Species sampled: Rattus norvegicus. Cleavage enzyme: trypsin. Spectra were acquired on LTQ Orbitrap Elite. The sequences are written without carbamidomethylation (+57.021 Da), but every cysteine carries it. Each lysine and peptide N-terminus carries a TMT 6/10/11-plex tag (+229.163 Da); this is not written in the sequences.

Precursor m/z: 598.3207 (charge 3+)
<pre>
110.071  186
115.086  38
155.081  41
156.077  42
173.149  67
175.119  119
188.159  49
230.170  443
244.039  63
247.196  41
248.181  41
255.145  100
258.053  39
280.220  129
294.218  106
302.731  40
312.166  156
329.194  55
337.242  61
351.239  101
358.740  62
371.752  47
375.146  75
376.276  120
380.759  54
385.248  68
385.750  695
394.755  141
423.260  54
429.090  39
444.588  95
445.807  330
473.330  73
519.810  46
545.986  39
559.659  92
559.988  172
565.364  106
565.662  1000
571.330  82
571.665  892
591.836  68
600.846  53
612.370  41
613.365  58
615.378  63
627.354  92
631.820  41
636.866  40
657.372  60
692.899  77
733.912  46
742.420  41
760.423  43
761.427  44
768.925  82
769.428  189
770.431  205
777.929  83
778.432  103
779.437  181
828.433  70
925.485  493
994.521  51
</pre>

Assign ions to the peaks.
y1 (175.119); y3 (329.194); y7 (657.372); y9 (828.433); y10 (925.485); b1++ (294.218); b2++ (351.239); y2-NH3 (255.145); y3-NH3 (312.166); b3-H3PO4++ (385.750); b6-H3PO4++ (519.810); b8-H3PO4++ (591.836); b8-H2O++ (631.820); b9-H3PO4++ (627.354); precursor-H3PO4+++ (565.662); whole tag (230.170)

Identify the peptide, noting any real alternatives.
  KNS[Phospho]PGNGSALGPR - 0.99

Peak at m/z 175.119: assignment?
m/z 175.119 is due to y1, that is, the last residue (R), charge 1+.